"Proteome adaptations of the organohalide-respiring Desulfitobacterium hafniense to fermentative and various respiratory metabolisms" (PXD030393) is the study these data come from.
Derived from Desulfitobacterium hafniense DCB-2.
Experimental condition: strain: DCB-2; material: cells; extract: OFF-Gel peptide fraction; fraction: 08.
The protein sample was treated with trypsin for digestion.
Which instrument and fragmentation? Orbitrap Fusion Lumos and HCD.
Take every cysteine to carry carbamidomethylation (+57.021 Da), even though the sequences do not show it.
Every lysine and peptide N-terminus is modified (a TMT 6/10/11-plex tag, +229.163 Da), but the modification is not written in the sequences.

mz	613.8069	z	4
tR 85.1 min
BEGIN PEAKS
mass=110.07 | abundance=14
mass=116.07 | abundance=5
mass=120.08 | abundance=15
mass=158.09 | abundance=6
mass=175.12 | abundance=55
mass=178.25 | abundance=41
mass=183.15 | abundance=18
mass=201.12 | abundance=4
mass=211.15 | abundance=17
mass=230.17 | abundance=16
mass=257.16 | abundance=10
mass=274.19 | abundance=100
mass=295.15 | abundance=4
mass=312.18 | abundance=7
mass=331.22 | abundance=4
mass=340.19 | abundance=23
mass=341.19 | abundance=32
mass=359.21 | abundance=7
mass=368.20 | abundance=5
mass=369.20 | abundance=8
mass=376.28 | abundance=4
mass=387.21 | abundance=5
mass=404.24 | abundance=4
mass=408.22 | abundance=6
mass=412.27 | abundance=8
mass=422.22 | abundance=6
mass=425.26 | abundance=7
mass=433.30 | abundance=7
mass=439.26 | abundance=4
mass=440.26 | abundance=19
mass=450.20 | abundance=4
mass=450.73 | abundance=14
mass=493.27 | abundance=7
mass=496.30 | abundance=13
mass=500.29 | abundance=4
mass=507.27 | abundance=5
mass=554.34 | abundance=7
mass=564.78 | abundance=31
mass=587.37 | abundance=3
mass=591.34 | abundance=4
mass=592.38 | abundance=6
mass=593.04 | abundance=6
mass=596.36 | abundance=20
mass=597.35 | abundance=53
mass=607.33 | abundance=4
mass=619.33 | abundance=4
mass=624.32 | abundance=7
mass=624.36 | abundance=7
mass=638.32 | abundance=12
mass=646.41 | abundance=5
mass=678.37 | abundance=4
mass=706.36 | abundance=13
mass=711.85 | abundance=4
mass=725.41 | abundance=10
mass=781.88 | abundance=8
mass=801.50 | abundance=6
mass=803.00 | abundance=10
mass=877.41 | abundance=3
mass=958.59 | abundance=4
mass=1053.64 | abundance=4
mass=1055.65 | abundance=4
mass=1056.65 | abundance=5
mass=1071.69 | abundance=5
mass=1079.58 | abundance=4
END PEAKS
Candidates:
#1 EPYSHGIDFFGTM(+15.99)TQALHR (confident, 99%)
Bond coverage: 15 of 18
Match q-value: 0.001
From protein: Fumarate reductase/succinate dehydrogenase flavoprotein domain protein (Dhaf_2203, B8FSM6)
Taxon: Desulfitobacterium hafniense
Measured neutral mass: 2451.198 Da
Residues whose order the peaks leave open: P2-Y3, G11-M13
Marked peaks: 110.07: immonium H, 120.08: immonium F, 158.09: y1-NH3+, 175.12: y1+, 230.17: cleaved tag, 295.15: y2-NH3+, 312.18: y2+, 331.22: a1+, 359.21: b1+, 422.22: b5++, 425.26: y3+, 450.73: b6++, 496.30: y4+, 507.27: b7++, 564.78: b8++, 591.34: a3+, 607.33: y5-NH3+, 619.33: b3+, 624.36: y5+, 638.32: b9++, 678.37: a4+, 706.36: b4+, 711.85: b10++, 725.41: y6+, 781.88: b12-H2O++